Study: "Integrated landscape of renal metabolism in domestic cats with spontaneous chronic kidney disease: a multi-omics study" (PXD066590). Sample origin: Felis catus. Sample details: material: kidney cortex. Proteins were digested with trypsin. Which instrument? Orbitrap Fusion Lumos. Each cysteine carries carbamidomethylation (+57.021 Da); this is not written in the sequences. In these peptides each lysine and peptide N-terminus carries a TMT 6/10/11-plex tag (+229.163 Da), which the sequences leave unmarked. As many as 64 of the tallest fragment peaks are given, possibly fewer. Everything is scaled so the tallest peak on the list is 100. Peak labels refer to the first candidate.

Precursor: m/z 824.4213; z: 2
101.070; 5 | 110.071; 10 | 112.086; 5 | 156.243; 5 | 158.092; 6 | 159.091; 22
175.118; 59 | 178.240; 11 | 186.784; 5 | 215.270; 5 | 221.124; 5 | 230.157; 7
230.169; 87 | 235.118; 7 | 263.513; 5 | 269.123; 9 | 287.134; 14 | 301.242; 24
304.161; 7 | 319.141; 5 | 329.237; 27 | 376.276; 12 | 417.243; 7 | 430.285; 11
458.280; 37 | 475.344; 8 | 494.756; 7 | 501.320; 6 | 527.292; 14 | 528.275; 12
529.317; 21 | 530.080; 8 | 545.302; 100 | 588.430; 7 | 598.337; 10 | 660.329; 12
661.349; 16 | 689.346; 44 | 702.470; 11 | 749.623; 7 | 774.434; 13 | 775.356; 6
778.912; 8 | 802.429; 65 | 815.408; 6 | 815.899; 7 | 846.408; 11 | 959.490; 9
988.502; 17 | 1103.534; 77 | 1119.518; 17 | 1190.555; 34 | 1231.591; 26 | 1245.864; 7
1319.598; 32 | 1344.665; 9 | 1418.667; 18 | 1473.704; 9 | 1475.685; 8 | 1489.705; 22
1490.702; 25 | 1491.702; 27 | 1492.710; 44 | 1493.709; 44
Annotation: 175.118 y1 +R, 304.161 y2 +E, 417.243 y3 +L, 545.302 y4 +Q, 660.329 y5 +D, 846.408 y6 +W, 959.490 y7 +L, 1119.518 y8 +C, 1190.555 y9 +A, 1319.598 y10 +E, 329.237 b1 +V, 458.280 b2 +E, 529.317 b3 +A, 689.346 b4 +C, 802.429 b5 +L, 988.502 b6 +W, 1103.534 b7 +D, 1231.591 b8 +Q, 1344.665 b9 +L, 1473.704 b10 +E, 158.092 y1-NH3, 287.134 y2-NH3, 527.292 y4-H2O, 528.275 y4-NH3, 301.242 a1, 430.285 a2, 501.320 a3, 661.349 a4, 774.434 a5, 815.408 prec-H2O++, 815.899 prec-NH3++, 101.070 immonium Q, 112.086 immonium R-NH3, 159.091 immonium W, 230.169 intact tag
Peptide candidates:
- VEACLWDQLER (prob. 99%)
PTMs: only the fixed ones
Elemental formula: C69[13C]4H115N18[15N]O22S
Monoisotopic mass: 1646.8289 Da
Bonds covered: 10 of 10
Protein's organism: Felis catus
Order not fixed by the main ion series: none